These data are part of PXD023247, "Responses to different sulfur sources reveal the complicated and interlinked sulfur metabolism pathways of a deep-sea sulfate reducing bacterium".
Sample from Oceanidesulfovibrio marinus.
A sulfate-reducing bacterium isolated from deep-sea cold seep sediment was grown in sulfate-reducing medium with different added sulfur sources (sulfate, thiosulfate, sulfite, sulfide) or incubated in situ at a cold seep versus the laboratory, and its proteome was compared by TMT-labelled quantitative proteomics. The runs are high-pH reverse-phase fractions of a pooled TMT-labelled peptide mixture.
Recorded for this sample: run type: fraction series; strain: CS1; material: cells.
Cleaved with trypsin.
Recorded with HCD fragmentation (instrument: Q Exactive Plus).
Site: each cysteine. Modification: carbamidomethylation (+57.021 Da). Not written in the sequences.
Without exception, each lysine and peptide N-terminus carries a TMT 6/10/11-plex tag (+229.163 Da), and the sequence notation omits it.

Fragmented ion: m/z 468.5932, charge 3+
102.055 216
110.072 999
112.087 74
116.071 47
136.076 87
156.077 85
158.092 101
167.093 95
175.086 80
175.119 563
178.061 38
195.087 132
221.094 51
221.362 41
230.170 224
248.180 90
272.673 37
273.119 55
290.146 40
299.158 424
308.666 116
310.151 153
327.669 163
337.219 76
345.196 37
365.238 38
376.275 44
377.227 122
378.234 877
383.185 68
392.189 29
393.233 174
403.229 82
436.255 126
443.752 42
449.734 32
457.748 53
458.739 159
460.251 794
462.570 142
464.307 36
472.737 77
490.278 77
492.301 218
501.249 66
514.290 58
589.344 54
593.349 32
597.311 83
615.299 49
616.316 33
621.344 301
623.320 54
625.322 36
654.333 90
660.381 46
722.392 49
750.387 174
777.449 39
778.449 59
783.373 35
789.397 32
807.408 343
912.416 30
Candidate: DRDQAVLW(+15.99)R, probability 0.40
Interpreted peaks:
- 175.119: y1
- 490.278: y3
- 589.344: y4
- 660.381: y5
- 345.196: b1
- 308.666: b3 2+
- 457.748: b6 2+
- 514.290: b7 2+
- 158.092: y1-NH3
- 112.087: immonium R-NH3
- 230.170: tag ion